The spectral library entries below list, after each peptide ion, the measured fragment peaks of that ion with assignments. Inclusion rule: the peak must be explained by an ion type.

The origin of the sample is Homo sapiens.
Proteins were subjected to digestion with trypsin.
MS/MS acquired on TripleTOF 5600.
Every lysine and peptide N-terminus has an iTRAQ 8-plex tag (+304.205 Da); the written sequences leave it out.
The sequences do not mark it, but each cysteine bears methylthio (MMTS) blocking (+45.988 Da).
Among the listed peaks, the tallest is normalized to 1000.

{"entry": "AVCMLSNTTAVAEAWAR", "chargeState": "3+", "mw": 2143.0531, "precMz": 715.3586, "data": {"104.054": [260, "immonium M"],"159.093": [200, "immonium W"],"175.119": [292, "y(1)"],"246.157": [157, "y(2)"],"376.249": [1000, "b(1)"],"432.236": [171, "y(3)"],"475.317": [442, "b(2)"],"503.270": [493, "y(4)"],"624.316": [800, "b(3)"],"632.314": [275, "y(5)"],"703.353": [677, "y(6)"],"727.357": [196, "a(4)"],"755.346": [665, "b(4)"],"802.414": [439, "y(7)"],"868.445": [409, "b(5)"],"873.469": [668, "y(8)"],"937.475": [172, "b(6)-H2O"],"955.471": [143, "b(6)"]}}
Confidence: 99%

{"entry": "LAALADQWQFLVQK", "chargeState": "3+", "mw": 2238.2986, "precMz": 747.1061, "data": {"159.093": [1000, "immonium W"],"233.166": [83, "int. FL-CO"],"261.158": [83, "int. FL"],"315.147": [289, "int. QW"],"418.300": [475, "b(1)"],"451.319": [567, "y(1)"],"489.330": [433, "b(2)"],"560.368": [650, "b(3)"],"562.348": [316, "y(2)-NH3"],"579.379": [385, "y(2)"],"673.461": [485, "b(4)"],"678.436": [439, "y(3)"],"791.524": [150, "y(4)"],"859.514": [250, "b(6)"],"938.598": [250, "y(5)"],"987.580": [518, "b(7)"],"1173.662": [167, "b(8)"]}}
Confidence: 99%

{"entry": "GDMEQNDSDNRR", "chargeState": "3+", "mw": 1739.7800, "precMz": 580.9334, "data": {"101.071": [73, "immonium Q"],"102.055": [129, "immonium E"],"104.053": [191, "immonium M"],"112.087": [196, "immonium R-NH3"],"175.120": [630, "y(1)"],"223.135": [325, "y(3)^2"],"261.093": [73, "int. ME"],"272.138": [79, "y(4)-NH3^2"],"362.230": [218, "b(1)"],"428.238": [194, "y(3)-NH3"],"445.260": [67, "y(3)"],"477.263": [1000, "b(2)"],"543.264": [73, "y(4)-NH3"],"574.935": [58, "p-H2O^3"],"608.305": [193, "b(3)"],"630.299": [109, "y(5)-NH3"],"632.778": [111, "y(10)^2"],"647.329": [152, "y(5)"],"709.353": [94, "a(4)"],"737.341": [155, "b(4)"],"1740.784": [760, "p"]}}
Confidence: 99%